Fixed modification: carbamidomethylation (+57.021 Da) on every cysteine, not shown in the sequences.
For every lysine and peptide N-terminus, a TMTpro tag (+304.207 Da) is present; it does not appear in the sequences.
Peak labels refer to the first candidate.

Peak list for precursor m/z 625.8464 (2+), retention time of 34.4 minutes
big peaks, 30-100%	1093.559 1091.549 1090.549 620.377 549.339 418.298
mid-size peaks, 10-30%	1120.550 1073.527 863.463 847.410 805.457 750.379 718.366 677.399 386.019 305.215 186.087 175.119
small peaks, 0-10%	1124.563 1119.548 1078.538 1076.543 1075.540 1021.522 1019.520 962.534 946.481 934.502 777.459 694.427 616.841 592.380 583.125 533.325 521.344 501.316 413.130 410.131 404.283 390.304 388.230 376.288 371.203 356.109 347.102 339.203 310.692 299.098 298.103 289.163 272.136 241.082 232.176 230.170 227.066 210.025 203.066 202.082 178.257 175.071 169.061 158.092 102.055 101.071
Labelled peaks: 102.055 [E immonium], 158.092 [y1-NH3], 175.119 [y1], 272.136 [y3-NH3], 289.163 [y3], 305.215 [tag ion], 371.203 [y4-NH3], 376.288 [a1], 388.230 [y4], 404.283 [b1], 501.316 [y5], 533.325 [b2], 616.841 [parent-H2O²⁺], 718.366 [y7], 750.379 [b4], 847.410 [y8], 863.463 [b5], 962.534 [b6]
Ranking:
* VEGCLVGGR (secure, 99%)
Modified residues: only the fixed ones; Molecular formula: C46[13C]7H92N14[15N]2O16S; Theoretical neutral mass: 1249.6773 Da; Error: +0.7 ppm; Taxon: Mus musculus; Order not shown by the fragments: G3-C4

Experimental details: Source organism: Mus musculus. Recorded for this sample: material: heart. Digest: trypsin. For these measurements the instrument was Orbitrap Fusion Lumos and fragmentation was done by HCD.